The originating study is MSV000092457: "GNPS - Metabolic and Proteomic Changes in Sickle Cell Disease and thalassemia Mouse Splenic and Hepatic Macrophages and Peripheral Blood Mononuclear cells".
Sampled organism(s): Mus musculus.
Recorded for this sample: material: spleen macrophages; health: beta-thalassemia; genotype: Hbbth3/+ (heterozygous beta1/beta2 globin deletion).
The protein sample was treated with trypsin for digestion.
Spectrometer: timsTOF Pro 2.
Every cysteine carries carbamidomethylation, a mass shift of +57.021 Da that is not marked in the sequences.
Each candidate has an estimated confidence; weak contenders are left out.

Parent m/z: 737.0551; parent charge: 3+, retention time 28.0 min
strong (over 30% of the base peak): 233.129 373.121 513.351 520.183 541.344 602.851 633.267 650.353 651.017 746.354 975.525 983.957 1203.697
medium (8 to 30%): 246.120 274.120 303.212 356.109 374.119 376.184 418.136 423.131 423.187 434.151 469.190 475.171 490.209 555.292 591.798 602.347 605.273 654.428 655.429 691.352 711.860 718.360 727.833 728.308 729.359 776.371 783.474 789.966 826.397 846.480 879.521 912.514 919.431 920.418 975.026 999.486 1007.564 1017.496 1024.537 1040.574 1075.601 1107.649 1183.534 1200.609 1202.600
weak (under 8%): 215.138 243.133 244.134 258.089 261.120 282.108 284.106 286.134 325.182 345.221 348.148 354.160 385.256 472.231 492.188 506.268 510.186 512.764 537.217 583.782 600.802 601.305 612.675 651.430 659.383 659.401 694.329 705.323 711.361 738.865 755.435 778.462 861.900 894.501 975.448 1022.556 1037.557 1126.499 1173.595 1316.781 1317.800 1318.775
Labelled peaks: y2 303.212, y4 513.351, y6 778.462, y7 879.521, y8 1007.564, y10 1203.697, y10^2+ 602.347, y11 1316.781, y14^2+ 846.480, y16^2+ 975.026, y16^3+ 650.353, b10 1202.600, y17-18^2+ 1022.556, a2 233.129, internal PCD 373.121, internal DFL 376.184, internal CDF 423.131, internal PCDF 520.183, internal PCDFL 633.267, internal PVQTQH 691.352, internal PCDFLI 746.354, y10^2+ isotope 602.851, y16^2+ isotope 975.525
Top hit: M(ox)IPCDFLIPVQTQHPIRK
Posterior probability: 99%
PTMs: oxidation on M1
Formula: C99H161N27O26S2
Error: -5.1 ppm
Intensity explained: 43%
Backbone bonds with an ion: 9 of 17
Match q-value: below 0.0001
Stretches of unproven order: M1-I2, P3-C4, D5-L7, P9-V10, Q13-H14, P15-I16, R17-K18
Likely also present: SWCQEELPVAVR [z=2] - b2 274.120, b3 434.151, y5 541.344, y6 654.428, y7 783.474, y8 912.514, y9 1040.574, y10 1200.609